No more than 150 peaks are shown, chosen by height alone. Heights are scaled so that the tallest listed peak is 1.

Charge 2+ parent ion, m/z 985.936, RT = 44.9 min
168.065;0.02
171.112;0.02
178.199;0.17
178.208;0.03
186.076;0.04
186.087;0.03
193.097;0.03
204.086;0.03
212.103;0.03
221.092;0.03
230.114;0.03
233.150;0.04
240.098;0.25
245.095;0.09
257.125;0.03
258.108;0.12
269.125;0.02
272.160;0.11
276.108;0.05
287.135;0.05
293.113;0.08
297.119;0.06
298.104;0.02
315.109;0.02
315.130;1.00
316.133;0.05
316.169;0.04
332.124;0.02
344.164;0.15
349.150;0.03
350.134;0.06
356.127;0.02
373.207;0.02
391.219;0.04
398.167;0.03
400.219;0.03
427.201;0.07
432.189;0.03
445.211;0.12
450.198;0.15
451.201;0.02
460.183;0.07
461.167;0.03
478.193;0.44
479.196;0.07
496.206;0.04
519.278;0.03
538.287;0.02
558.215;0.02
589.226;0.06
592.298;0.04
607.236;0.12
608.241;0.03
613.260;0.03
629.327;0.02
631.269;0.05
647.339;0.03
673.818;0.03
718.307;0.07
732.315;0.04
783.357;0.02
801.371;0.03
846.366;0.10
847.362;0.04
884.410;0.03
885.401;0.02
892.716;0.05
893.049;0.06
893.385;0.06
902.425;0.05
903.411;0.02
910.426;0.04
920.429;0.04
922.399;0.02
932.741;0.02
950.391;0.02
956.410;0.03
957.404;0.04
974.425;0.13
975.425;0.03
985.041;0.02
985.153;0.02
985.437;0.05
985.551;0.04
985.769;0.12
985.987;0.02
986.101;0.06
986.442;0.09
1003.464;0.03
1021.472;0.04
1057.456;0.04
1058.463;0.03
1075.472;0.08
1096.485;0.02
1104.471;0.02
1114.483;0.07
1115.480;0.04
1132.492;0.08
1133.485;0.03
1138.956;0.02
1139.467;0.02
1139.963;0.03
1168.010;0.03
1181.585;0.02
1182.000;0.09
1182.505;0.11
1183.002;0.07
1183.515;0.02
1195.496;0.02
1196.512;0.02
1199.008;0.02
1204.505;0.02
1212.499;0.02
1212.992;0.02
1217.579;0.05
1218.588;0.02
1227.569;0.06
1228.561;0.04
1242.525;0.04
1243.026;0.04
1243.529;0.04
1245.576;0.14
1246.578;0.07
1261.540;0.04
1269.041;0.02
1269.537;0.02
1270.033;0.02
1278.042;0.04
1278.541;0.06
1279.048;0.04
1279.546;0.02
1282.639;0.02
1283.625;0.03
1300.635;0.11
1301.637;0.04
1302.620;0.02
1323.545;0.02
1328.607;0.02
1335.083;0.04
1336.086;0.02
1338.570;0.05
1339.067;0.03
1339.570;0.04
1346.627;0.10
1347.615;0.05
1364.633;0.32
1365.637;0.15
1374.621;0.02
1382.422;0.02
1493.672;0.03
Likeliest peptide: (ac)-SQGYEPM(ox)VTSGEQQTGLT (prob. 99%)
Modified residues: acetylation on the N-terminus and oxidation on M7 | Elemental formula: C81H127N21O34S | Intensity explained: 53% | Protein match: Uncharacterized protein (LOC112275912, A0A2K1IJ93) | Position in protein: 2-19 | Protein's organism: Physcomitrium patens | Precursor neutral mass: 1969.857 Da
Labelled peaks: 171.112 int. GL; 186.087 int. QG; 193.097 int. GY-CO; 221.092 int. GY; 230.114 a2; 233.150 y2; 240.098 b2-H2O; 245.095 int. PM(ox); 257.125 int. QQ; 258.108 b2; 272.160 y3-H2O; 287.135 a3; 293.113 int. YE; 297.119 b3-H2O; 298.104 b3-NH3; 315.130 b3; 316.133 b3 13C; 332.124 int. GYE-H2O; 344.164 int. PM(ox)V; 349.150 int. QGY; 350.134 int. GYE; 373.207 y4-H2O; 391.219 y4; 400.219 int. QTGL; 445.211 int. PM(ox)VT; 450.198 a4; 451.201 a4 13C; 460.183 b4-H2O; 461.167 b4-NH3; 478.193 b4; 479.196 b4 13C; 519.278 y5; 589.226 b5-H2O; 607.236 b5; 608.241 b5 13C; 629.327 y6-H2O; 647.339 y6; 902.425 y9-H2O; 903.411 y9-NH3; 920.429 y9; 922.399 a8; 950.391 b8; 1003.464 y10-H2O; 1021.472 y10; 1195.496 b11; 1300.635 y13-CH4SO; 1301.637 y13-CH4SO 13C; 1346.627 y13-H2O; 1364.633 y13; 1365.637 y13 13C; 1493.672 y14

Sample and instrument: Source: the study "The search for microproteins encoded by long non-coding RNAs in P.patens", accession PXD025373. Source species: Physcomitrium patens. Conditions of this sample: material: gametophore; extract: endogenous peptides. No protease was used to prepare these peptides. Spectra were recorded on Q Exactive HF using HCD fragmentation.